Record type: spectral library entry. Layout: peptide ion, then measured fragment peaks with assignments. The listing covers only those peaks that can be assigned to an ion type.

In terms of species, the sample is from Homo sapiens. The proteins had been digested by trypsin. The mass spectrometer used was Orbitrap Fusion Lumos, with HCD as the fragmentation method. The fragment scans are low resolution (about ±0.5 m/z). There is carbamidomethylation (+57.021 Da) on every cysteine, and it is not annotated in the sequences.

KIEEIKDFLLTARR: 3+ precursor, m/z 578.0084
746.39 [100] "y12++", 175.08 [63] "y1", 802.92 [61] "y13++", 438.73 [41] "y7++",
617.31 [32] "y10++", 331.19 [30] "y2", 991.56 [22] "y8", 681.30 [20] "y11++",
560.26 [18] "y9++", 503.32 [16] "y4", 876.55 [16] "y7", 242.12 [15] "b2",
496.34 [14] "y8++", 615.24 [13] "b10++", 483.19 [13] "b4-NH3", 225.10 [12] "b2-NH3"
Conf.: 0.99

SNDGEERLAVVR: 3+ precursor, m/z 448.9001
175.13 [100] "y1", 514.76 [63] "y9++", 421.68 [58] "y7++", 185.08 [37] "b2-NH3",
187.07 [29] "y3++", 572.34 [27] "y10++", 444.39 [25] "y4", 357.17 [24] "y6++ or b4-NH3",
202.04 [23] "b2", 486.33 [22] "y8++", 557.29 [21] "y5", 373.24 [17] "y3",
257.14 [16] "y2-NH3", 274.12 [13] "y2", 300.08 [12] "b3-NH3"
Conf.: 0.99